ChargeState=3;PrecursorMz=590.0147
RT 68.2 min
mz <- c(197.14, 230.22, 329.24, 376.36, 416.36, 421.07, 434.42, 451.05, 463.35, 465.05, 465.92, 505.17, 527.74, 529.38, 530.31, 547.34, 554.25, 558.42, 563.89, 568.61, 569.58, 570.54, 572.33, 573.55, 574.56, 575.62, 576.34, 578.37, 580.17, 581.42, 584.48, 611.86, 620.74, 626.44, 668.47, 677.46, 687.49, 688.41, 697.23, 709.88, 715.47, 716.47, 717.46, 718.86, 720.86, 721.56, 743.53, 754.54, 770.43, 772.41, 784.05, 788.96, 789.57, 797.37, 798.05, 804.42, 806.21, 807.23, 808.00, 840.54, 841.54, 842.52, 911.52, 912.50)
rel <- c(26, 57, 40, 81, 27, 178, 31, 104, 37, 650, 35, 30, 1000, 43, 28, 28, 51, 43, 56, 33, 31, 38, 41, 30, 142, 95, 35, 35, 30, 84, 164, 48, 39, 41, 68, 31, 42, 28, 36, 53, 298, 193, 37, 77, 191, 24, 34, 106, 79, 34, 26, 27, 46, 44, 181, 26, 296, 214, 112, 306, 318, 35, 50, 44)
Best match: [TMT6plex]-VSLGEGRPPVLTASR
Confidence: 99%
Chemical formula: C74[13C]4H135N22[15N]O23; Precursor mass error: +1.0 ppm; Backbone bonds with an ion: 6 of 14; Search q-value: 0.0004; Species: Homo sapiens; Neutral mass: 1767.022 Da
What each peak is: 547.34 = y5; 743.53 = y7; 840.54 = y8; 421.07 = y8++; 527.74 = y10++; 720.86 = y14++; 329.24 = b1; 715.47 = b5; 772.41 = b6; 465.05 = b7++

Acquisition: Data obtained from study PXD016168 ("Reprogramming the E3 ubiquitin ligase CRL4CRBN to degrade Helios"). The sample comes from Homo sapiens. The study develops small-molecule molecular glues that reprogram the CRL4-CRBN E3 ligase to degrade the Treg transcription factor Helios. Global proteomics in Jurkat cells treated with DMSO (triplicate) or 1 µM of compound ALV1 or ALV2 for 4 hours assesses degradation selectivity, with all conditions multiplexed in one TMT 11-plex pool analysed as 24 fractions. Experimental condition: run type: fraction series; strain: Jurkat; material: cells; health: T-cell acute lymphoblastic leukemia cell line; time: 4 hours; tmt channels: vehicle (DMSO) x3, ALV1 1 µM, ALV2 1 µM; fraction: 8. Protein digestion was performed with trypsin. Instrument: Orbitrap Fusion Lumos (fragmentation by CID). Fragment m/z values are accurate only to about 0.5.